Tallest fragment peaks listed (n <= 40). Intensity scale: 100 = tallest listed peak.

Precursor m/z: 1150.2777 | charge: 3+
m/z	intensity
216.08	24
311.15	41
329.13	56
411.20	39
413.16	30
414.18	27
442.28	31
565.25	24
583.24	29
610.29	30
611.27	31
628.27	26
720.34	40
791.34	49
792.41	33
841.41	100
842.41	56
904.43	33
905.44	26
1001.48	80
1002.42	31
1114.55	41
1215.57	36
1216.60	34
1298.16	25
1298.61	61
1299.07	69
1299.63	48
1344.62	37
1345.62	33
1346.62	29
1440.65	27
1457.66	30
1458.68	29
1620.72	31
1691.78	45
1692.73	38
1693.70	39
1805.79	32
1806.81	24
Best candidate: LSQLEGIIPALETAHAIAYLETLC(cam)PQLSGSPR
Chance of being right: 0.90
Molecular formula: C153H250N40O48S
Intensity explained: 60%
Cleavages seen: 12 of 31
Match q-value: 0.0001
Protein match: Tryptophan synthase beta chain (trpB, Q118P8)
Position in protein: 356-387
Measured neutral mass: 3447.811 Da
Identified fragments:
216.08	24	?
311.15	41	b3-H2O
329.13	56	b3
411.20	39	?
413.16	30	?
414.18	27	?
442.28	31	b4
565.25	24	?
583.24	29	?
610.29	30	b6-H2O
611.27	31	b6-NH3
628.27	26	b6
720.34	40	?
791.34	49	?
792.41	33	?
841.41	100	y8
842.41	56	y8 13C
904.43	33	?
905.44	26	?
1001.48	80	y9
1002.42	31	y9 13C
1114.55	41	y10
1215.57	36	y11
1216.60	34	y11 13C
1298.16	25	?
1298.61	61	y24^2+
1299.07	69	?
1299.63	48	?
1344.62	37	y12
1345.62	33	y12 13C
1346.62	29	?
1440.65	27	y13-NH3
1457.66	30	y13
1458.68	29	y13 13C
1620.72	31	y14
1691.78	45	y15
1692.73	38	y15 13C
1693.70	39	?
1805.79	32	?
1806.81	24	?

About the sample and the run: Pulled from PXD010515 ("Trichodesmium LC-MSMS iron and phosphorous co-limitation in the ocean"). In terms of species, the sample is from Trichodesmium erythraeum IMS101. Experimental condition: strain: IMS101. Digest: trypsin. Which instrument? Orbitrap Fusion. Fragment tolerance: 0.5 m/z.